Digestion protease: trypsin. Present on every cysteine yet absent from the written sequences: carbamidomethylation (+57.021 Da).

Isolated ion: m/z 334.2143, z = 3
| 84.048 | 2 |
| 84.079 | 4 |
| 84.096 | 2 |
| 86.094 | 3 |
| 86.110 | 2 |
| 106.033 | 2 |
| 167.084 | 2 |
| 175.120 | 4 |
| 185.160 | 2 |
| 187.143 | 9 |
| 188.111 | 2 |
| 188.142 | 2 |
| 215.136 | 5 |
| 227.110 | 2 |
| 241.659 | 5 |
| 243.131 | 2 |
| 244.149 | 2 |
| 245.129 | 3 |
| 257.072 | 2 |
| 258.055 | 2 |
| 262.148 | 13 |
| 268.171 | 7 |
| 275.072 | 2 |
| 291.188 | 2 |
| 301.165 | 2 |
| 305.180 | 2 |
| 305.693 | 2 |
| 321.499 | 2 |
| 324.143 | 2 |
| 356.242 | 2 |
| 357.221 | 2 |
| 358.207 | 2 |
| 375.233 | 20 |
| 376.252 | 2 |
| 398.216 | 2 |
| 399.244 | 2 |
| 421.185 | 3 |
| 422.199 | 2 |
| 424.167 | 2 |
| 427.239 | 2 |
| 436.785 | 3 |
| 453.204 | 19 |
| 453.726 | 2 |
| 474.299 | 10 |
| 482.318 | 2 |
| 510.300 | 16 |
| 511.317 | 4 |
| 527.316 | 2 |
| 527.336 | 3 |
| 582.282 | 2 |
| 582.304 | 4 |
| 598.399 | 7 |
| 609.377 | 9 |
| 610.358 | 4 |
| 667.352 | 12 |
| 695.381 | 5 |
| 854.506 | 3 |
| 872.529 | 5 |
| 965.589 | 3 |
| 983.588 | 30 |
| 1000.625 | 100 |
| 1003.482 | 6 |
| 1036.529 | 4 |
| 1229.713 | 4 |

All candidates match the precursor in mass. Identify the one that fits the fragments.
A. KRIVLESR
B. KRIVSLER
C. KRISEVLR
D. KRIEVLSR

The answer is KRIEVLSR, option D. b and y ions matched: 4 for A, 3 for B, 4 for C and 7 for D.

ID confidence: 99%
Interpreted peaks:
* 175.120 = y1+
* 262.148 = y2+
* 375.233 = y3+
* 474.299 = y4+
* 872.529 = y7+
* 436.785 = y7++
* 527.336 = b4+
* 244.149 = y2-H2O+
* 245.129 = y2-NH3+
* 357.221 = y3-H2O+
* 358.207 = y3-NH3+
* 854.506 = y7-H2O+
* 268.171 = b2-NH3+
* 510.300 = b4-NH3+
* 609.377 = b5-NH3+
* 305.180 = b5-NH3++
* 1000.625 = parent+
* 84.079 = K-NH3 immonium
* 86.094 = L/I immonium